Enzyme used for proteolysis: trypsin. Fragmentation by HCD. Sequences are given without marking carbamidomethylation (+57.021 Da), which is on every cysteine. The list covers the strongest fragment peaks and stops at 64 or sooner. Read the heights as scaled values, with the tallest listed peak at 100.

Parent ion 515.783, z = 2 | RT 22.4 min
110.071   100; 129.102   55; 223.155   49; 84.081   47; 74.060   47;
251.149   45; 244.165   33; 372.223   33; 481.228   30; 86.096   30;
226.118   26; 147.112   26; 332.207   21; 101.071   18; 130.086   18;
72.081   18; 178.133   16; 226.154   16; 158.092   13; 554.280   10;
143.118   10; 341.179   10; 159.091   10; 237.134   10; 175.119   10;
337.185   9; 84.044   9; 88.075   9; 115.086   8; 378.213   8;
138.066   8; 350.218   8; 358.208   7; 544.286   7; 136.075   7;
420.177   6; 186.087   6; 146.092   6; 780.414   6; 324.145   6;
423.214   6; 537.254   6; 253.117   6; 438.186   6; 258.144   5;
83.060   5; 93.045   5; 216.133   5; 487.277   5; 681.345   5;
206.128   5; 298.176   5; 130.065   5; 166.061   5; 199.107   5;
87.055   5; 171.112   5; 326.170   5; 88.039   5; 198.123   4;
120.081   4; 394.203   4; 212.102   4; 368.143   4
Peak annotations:
y(1) +K 147.11
y(2) +P 244.17
y(3) +N 358.21
y(4) +W 544.29
y(5) +H 681.35
y(5)++ 341.18
y(6) +V 780.41
b(2) +HL 251.15
b(3) +V 350.22
b(4) +H 487.28
b(5)++ +W 337.19
b(6)++ +N 394.20
y(1)-H2O 129.10
y(1)-NH3 130.09
y(2)-H2O 226.15
b(3)-H2O 332.21
a(2) 223.16
internal NP 212.10
internal VH 237.13
internal HW 324.15
internal VHW 423.21
internal HWN 438.19
internal VHWN 537.25
Imm-V 72.08
Imm-K-NH3 84.08
Imm-L/I 86.10
Imm-N 87.06
Imm-H 110.07
Imm-W 159.09
Plausible peptides:
* HLVHWNPK | 99%
Share of listed intensity explained: 61% | Cleavages seen: 6 of 7 | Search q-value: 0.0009 | Order not shown by the fragments: H1-L2